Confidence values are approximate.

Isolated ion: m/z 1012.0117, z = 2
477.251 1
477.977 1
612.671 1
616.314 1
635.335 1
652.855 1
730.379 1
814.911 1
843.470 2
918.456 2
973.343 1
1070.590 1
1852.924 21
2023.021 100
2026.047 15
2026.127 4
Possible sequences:
- AVPQTHGMMAGVIAGQEGLR, weak
Identified fragments:
616.314: b6-H2O+
730.379: y7+
843.470: y8+
918.456: y18-NH3++
1070.590: y11+
1852.924: y18+
2023.021: parent+

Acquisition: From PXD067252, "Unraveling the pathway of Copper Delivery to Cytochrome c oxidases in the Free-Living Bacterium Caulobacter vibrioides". The sample under study is from Caulobacter vibrioides NA1000. Experimental condition: strain: NA1000; material: whole cells. Cleavage enzyme: trypsin. Spectra from timsTOF Pro.